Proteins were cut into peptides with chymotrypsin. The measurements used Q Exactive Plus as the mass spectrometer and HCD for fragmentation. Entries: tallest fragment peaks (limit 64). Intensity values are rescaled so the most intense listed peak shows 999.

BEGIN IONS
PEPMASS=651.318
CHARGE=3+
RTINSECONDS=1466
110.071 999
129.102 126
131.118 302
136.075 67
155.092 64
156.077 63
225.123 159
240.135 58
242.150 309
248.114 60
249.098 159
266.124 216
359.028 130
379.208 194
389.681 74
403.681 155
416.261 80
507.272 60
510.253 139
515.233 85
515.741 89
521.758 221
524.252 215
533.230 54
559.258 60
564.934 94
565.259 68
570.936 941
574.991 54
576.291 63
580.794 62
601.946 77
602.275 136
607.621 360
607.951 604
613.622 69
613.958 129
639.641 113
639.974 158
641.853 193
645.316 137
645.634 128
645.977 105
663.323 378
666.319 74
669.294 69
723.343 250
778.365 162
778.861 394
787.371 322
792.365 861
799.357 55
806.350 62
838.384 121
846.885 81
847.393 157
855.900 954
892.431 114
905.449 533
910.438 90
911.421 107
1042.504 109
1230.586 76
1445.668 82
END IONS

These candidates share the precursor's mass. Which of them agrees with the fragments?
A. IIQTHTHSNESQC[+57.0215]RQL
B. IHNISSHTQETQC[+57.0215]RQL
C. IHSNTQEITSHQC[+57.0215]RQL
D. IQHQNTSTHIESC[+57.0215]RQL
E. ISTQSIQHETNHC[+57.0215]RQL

Selected: D, IQHQNTSTHIESC[+57.0215]RQL. The counts of b and y ions that match are 4 for A, 3 for B, 3 for C, 19 for D and 3 for E.

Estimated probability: 99%
Labelled peaks: 110.071 immonium H, 225.123 b2-17, 242.150 b2, 266.124 internal QH, 379.208 b3, 416.261 y3, 515.741 b9-17^2, 521.758 y8^2, 524.252 b9^2, 570.936 y14^3, 576.291 y4, 580.794 b10^2, 613.622 y15^3, 613.958 y15^3 iso1, 645.316 b11^2, 663.323 y5, 666.319 y11^2, 723.343 y12^2, 778.365 y13-18^2, 778.861 y13-17^2, 787.371 y13^2, 792.365 y6, 838.384 b14-17^2, 847.393 y14-17^2, 855.900 y14^2, 892.431 b8-18, 905.449 y7, 910.438 b8, 911.421 y15-17^2, 1042.504 y8, 1230.586 y10, 1445.668 y12